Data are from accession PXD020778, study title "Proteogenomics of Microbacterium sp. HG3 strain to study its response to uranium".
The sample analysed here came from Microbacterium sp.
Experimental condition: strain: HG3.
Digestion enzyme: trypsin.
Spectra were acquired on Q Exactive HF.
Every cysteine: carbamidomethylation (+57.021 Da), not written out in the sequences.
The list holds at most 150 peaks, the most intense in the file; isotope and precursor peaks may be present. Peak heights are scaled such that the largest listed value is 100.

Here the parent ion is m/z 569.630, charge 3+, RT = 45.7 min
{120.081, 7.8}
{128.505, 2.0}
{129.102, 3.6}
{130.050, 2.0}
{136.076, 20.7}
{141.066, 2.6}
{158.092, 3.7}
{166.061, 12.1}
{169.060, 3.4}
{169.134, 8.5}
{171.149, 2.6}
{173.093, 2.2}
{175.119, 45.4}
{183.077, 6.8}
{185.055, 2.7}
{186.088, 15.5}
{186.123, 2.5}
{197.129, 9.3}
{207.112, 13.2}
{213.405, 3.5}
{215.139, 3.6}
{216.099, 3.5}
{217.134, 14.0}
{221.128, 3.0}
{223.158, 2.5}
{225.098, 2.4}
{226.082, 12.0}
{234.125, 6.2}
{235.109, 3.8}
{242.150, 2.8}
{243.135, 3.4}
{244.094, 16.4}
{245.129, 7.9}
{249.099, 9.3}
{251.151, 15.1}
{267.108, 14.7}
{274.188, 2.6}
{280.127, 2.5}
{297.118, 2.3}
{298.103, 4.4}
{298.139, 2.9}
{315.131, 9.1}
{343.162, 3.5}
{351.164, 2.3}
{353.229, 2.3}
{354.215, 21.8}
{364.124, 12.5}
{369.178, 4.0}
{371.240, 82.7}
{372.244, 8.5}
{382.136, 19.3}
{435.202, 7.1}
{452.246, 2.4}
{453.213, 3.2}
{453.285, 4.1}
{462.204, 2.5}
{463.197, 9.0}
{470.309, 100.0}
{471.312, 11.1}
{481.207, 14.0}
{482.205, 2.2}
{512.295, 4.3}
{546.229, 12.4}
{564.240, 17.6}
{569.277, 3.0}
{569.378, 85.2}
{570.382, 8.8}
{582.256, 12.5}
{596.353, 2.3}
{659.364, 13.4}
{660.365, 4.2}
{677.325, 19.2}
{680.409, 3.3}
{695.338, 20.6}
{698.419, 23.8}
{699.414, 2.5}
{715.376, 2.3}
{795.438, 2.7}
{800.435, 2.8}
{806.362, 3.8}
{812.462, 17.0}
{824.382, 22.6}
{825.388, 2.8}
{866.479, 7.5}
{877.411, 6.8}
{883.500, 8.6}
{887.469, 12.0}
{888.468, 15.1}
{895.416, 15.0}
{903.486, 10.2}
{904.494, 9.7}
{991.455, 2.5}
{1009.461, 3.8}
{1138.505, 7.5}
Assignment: EHDVTLEANEVVPVR - 99%
Elemental formula: C73H119N21O26
Explained intensity: 65%
Precursor neutral mass: 1705.868 Da
What each peak is: y1-NH3 = 158.092, int. VP-CO = 169.134, y1 = 175.119, int. AN = 186.088, y3++ = 186.123, int. VP = 197.129, int. TL = 215.139, int. NE-CO = 216.099, int. NE-H2O = 226.082, int. LE = 243.135, int. NE = 244.094, b2-H2O = 249.099, b2 = 267.108, y2 = 274.188, int. EAN-H2O = 297.118, int. EAN = 315.131, int. NEV = 343.162, y3-H2O = 353.229, y3-NH3 = 354.215, b3-H2O = 364.124, y3 = 371.240, y3 13C = 372.244, b3 = 382.136, a4 = 453.213, y4-NH3 = 453.285, b4-H2O = 463.197, y4 = 470.309, y4 13C = 471.312, b4 = 481.207, b4 13C = 482.205, b5-H2O = 564.240, b5 = 582.256, b6-H2O = 677.325, y6-H2O = 680.409, b6 = 695.338, y6 = 698.419, y7-NH3 = 795.438, b7-H2O = 806.362, y7 = 812.462, b7 = 824.382, b7 13C = 825.388, y8-NH3 = 866.479, b8-H2O = 877.411, y8 = 883.500, b8 = 895.416, b9-H2O = 991.455, b9 = 1009.461, b10 = 1138.505